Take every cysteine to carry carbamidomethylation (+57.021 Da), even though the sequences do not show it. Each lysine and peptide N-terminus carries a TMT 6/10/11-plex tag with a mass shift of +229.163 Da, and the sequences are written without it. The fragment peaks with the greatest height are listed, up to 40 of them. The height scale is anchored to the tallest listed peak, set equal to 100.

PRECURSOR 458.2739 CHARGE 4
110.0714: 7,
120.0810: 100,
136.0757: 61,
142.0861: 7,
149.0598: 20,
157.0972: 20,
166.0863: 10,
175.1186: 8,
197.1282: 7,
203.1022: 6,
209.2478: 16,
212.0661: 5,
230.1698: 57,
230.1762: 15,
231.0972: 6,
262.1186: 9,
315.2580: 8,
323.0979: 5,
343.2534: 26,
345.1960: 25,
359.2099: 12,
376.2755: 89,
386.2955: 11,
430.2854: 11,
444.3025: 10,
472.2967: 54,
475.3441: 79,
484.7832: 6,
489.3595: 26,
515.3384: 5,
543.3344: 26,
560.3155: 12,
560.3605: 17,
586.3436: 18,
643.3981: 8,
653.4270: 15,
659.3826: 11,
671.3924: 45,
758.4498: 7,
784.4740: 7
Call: LEAQLTENNIVK
Probability correct: 99%
Mass error: +0.0 ppm; Cleavages seen: 7 of 11; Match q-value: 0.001; From protein: Prefoldin subunit 6 (PFDN6, O15212); Protein's organism: Homo sapiens; Neutral mass: 1829.066 Da; Residues the ladder does not order: T6-I10
Peak identities: 376.2755 = y1 | 475.3441 = y2 | 230.1698 = cleaved tag | 472.2967 = b2 | 671.3924 = b4 | 343.2534 = b1 | 543.3344 = b3 | 444.3025 = a2 | 643.3981 = a4 | 315.2580 = a1 | 784.4740 = b5 | 515.3384 = a3

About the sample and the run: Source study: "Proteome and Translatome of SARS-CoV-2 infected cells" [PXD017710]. Sample: Homo sapiens. Human cells were infected with SARS-CoV-2 and their proteome and translatome were profiled at 2, 6, 10 and 24 hours after infection. Samples were multiplexed with TMT labelling, with a bridge channel of control sample, and the pooled multiplex was fractionated by high-pH reversed-phase chromatography. The protease used was trypsin. Acquired on Q Exactive HF with HCD.